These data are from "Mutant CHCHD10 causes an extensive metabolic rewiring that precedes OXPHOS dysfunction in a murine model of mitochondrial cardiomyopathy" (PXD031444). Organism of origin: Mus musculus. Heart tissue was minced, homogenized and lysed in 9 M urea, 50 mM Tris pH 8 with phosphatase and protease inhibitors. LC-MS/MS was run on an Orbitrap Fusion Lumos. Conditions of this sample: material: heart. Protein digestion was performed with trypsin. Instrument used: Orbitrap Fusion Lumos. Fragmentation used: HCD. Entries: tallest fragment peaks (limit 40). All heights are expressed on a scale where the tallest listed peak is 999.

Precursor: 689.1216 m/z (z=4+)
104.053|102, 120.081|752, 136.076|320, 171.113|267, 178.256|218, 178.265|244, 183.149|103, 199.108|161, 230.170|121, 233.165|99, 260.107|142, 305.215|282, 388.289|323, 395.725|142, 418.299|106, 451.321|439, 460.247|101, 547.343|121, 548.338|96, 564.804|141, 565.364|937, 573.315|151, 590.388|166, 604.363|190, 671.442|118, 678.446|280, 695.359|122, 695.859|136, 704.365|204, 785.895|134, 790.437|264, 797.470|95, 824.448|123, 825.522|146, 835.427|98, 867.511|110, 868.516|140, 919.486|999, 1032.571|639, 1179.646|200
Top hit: QGVNNAEK(+304.21)FDYVMQFLNK(+304.21) (confidence 90%)
PTMs: a TMTpro tag on K8 and a TMTpro tag on K18
Formula: C112[13C]14H195N27[15N]4O35S
Monoisotopic mass: 2752.4504 Da
Share of listed intensity explained: 48%
Bond coverage: 8 of 17
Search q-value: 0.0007
Protein match: Glutaminase kidney isoform, mitochondrial (Gls, D3Z7P3)
Protein positions: 352-369
Taxon: Mus musculus
Residues the ladder does not order: Q1-K8, F9-D10, M13-Q14
Peak identities:
104.053  imm(M)
120.081  imm(F)
136.076  imm(Y)
260.107  int MQ
305.215  cleaved tag
451.321  y(1)+
548.338  y(2)-NH3+
564.804  b(8)-NH3++
565.364  y(2)+
573.315  b(8)++
678.446  y(3)+
695.359  b(10)-H2O++
695.859  b(10)-H2O++ 13C
704.365  b(10)++
785.895  b(11)++
824.448  int EK(+304.21)FD
825.522  y(4)+
835.427  b(12)++